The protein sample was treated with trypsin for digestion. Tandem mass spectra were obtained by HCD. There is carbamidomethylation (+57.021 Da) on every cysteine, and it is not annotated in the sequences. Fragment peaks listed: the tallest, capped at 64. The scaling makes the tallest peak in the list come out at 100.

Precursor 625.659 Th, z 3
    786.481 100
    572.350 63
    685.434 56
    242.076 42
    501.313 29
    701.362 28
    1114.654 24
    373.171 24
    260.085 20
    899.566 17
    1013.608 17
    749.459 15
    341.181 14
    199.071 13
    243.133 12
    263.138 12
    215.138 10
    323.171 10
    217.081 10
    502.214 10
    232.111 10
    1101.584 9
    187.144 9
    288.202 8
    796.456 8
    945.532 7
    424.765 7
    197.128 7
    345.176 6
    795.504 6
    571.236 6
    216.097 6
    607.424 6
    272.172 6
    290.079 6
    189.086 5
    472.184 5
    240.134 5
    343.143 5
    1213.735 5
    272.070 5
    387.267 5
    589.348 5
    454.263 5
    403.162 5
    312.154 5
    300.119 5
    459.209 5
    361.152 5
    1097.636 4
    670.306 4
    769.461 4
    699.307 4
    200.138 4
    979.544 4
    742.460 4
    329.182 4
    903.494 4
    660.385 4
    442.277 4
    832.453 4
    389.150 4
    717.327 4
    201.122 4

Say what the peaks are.
187.144 = internal IT-CO, 197.128 = internal IT-H2O, 201.122 = internal VT, 215.138 = internal IT, 216.097 = internal TN, 242.076 = b2-H2O, 243.133 = internal EL, 260.085 = b2, 272.070 = internal EC-H2O, 288.202 = y2, 290.079 = internal EC, 329.182 = internal TNI, 343.143 = internal CVT-H2O, 345.176 = a3, 361.152 = internal CVT, 373.171 = b3, 387.267 = y3, 389.150 = internal ECV, 403.162 = internal LEC, 501.313 = y4, 502.214 = b4, 572.350 = y5, 685.434 = y6, 769.461 = y7-NH3, 786.481 = y7, 899.566 = y8, 1013.608 = y9, 1097.636 = y10-NH3, 1114.654 = y10

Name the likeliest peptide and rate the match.
[Carbamyl]-SELECVTNITLANVIR, 99%